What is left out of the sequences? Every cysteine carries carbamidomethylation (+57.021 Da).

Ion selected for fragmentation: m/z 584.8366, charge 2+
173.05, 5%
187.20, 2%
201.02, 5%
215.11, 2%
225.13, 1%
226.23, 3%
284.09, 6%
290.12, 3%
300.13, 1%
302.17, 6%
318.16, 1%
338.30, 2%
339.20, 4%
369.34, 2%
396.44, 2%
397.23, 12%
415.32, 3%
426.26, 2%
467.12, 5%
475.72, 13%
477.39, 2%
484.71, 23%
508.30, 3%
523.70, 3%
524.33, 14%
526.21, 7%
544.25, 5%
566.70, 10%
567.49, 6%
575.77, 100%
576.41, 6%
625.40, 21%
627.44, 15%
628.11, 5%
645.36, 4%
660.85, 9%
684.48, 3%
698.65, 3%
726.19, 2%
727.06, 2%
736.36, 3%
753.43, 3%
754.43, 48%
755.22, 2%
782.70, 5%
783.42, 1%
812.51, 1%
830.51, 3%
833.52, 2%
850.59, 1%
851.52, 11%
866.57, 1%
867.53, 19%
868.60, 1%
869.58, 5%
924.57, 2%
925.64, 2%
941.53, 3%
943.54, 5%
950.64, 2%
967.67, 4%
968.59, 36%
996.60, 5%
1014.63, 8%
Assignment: SLTIETGQLAK(+8), probability 0.99
Molecular formula: C44[13C]6H89N11[15N]2O18; Theoretical neutral mass: 1167.6591 Da; Precursor error: -0.3 ppm; Explained intensity: 76%; Protein: Polyribonucleotide nucleotidyltransferase (pnp, A6QGH3); Species: Staphylococcus aureus; Residues whose order the peaks leave open: S1-L2, G7-Q8
Matched peaks: prec-H2O²⁺ 575.77, y7 754.43, y9 968.59, y9²⁺ 484.71, y6 625.40, y8 867.53, b6-H2O 627.44, y5 524.33, y9-H2O²⁺ 475.72, b4-H2O 397.23, b10 1014.63, b5-H2O 526.21, b3-H2O 284.09, b3 302.17, b9 943.54, b2 201.02, b10-H2O 996.60, b5 544.25, a2 173.05, y3 339.20, b6 645.36, b4 415.32, y7-H2O 736.36, b8 830.51, y2 226.23, b7-H2O 684.48, y8+i 868.60

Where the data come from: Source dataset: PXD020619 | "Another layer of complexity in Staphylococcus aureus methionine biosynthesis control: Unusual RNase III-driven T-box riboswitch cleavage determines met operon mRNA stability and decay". Sample: Staphylococcus aureus subsp. aureus str. Newman. Sample details: strain: Newman; material: cells; medium: chemically defined medium without methionine; treatment: methionine addition after methionine deprivation; dose: 10 mM methionine. The protease used was trypsin. Low-resolution MS/MS; allow 0.5 m/z on fragment masses.